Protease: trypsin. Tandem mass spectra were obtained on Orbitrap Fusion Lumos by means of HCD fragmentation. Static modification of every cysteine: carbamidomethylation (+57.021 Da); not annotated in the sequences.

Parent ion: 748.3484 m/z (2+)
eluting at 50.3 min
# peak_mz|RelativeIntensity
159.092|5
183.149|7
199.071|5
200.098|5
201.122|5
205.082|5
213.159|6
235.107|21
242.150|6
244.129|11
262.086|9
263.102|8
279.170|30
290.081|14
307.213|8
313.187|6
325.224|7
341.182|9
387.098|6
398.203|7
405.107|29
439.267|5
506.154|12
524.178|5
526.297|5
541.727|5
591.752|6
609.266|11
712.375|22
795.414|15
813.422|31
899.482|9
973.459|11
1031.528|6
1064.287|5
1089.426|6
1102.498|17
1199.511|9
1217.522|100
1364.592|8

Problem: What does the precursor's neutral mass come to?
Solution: Taking the proton mass 1.00728 off the m/z and then multiplying by 2 gives 1494.682 Da.

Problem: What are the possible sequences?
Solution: KPVNSWTCEDFL
Assignment confidence: 99%

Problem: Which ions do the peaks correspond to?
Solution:
159.092,imm. W
235.107,int. DF-CO
262.086,int. TC
263.102,int. DF
279.170,y2
290.081,int. CE
307.213,b3-H2O
325.224,b3
387.098,int. CED-H2O
398.203,int. PVNS
405.107,int. CED
439.267,b4
506.154,int. TCED
526.297,b5
609.266,b10^2
712.375,b6
795.414,b7-H2O
813.422,b7
973.459,b8
1102.498,b9
1199.511,b10-H2O
1217.522,b10
1364.592,b11

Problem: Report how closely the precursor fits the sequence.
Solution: Since the calculated m/z is 748.3479, the error works out to +0.6 ppm.

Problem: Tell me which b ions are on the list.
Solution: b3, b4, b5, b6, b7, b8, b9, b10 and b11.